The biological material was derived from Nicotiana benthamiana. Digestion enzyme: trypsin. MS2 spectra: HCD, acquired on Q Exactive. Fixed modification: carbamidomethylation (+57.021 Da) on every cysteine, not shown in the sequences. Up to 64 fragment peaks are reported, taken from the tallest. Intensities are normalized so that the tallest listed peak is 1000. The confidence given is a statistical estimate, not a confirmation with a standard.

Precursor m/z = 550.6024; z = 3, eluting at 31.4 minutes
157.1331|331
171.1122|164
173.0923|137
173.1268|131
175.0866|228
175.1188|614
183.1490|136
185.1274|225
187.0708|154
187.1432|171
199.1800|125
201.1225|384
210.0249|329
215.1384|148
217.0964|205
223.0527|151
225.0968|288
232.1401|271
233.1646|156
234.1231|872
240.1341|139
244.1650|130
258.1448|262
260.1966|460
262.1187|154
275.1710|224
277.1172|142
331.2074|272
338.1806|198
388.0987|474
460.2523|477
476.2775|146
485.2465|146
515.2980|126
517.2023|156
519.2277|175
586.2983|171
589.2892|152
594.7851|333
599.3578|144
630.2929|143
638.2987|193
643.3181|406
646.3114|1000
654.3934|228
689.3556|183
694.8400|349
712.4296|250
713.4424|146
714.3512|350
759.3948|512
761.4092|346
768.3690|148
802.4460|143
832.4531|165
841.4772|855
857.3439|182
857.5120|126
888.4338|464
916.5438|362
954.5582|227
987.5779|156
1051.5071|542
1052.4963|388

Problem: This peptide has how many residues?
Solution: 14 residues long.

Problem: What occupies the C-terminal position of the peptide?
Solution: R (arginine).

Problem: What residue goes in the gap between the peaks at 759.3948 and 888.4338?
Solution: The two peaks differ by 129.0390; this matches glutamate (E), residue mass 129.0426.

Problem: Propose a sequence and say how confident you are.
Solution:
1. NFLSHYELGEEVGR, 99%

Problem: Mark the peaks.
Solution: 175.1188: y1, 232.1401: y2, 234.1231: a2, 262.1187: b2, 331.2074: y3, 338.1806: LSH internal, 460.2523: y4, 485.2465: FLSH internal, 517.2023: SHYE internal, 589.2892: y5, 594.7851: y10(2+), 638.2987: y11(2+), 646.3114: y6, 694.8400: y12(2+), 759.3948: y7, 768.3690: y13(2+), 888.4338: y8, 1051.5071: y9